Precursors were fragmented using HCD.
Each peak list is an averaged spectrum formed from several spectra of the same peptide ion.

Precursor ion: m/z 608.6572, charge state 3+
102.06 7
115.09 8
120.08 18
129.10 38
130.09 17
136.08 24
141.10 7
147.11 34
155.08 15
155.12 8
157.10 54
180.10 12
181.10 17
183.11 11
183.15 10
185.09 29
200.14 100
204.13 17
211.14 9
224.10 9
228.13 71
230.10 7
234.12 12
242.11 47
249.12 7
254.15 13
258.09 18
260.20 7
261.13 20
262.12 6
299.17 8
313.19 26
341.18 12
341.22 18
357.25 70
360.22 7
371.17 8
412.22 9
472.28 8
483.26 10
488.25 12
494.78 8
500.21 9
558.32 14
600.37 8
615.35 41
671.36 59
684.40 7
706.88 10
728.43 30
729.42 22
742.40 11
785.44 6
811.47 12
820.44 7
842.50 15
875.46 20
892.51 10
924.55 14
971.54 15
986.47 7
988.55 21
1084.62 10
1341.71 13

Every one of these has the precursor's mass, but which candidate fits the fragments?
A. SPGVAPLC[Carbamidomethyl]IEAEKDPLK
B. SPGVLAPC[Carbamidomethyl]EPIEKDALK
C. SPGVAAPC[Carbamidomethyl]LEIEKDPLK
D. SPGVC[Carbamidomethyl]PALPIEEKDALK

Choice C, SPGVAAPC[Carbamidomethyl]LEIEKDPLK. The counts of b and y ions that match are 13 for A, 7 for B, 18 for C and 7 for D.

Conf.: 0.99
Fragment ions: 147.11 = y1, 260.20 = y2, 357.25 = y3, 472.28 = y4, 600.37 = y5, 842.50 = y7, 971.54 = y8, 1084.62 = y9, 1341.71 = y11, 671.36 = y11(2+), 706.88 = y12(2+), 742.40 = y13(2+), 820.44 = y15(2+), 185.09 = b2, 242.11 = b3, 341.18 = b4, 412.22 = b5, 483.26 = b6, 129.10 = y1-18, 130.09 = y1-17, 224.10 = b3-18, 157.10 = a2, 313.19 = a4, 155.08 = internal PG, 183.15 = internal PL-28, 211.14 = internal PL, 228.13 = internal GVA, 230.10 = internal PC[Carbamidomethyl]-28, 254.15 = internal PGV, 258.09 = internal PC[Carbamidomethyl], 299.17 = internal GVAA, 371.17 = internal PC[Carbamidomethyl]L, 500.21 = internal PC[Carbamidomethyl]LE, 102.06 = E immonium